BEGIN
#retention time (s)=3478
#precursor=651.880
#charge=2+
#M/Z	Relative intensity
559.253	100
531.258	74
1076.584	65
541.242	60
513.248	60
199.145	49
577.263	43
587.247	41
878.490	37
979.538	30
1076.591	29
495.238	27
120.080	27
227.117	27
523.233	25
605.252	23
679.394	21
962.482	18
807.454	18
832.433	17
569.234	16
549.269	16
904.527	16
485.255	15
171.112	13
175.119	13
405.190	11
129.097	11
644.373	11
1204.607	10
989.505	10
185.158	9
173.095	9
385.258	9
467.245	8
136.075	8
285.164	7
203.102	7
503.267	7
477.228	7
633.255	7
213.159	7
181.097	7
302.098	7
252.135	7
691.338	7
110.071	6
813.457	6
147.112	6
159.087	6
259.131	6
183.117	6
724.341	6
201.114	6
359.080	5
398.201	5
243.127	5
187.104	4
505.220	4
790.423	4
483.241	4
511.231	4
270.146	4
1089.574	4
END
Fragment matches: 175.119 y1 +R, 385.258 y3 +PL, 679.394 y5 +FF, 807.454 y6 +Q, 878.490 y7 +A, 979.538 y8 +T, 1076.591 y9 +P, 790.423 y6-NH3, 120.080 imm. F
Putative peptide: LIPTAQFFPLR (very strong)
PTMs: none | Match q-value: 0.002 | Neutral mass: 1301.745 Da

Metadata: Enzymatic digestion was performed using trypsin.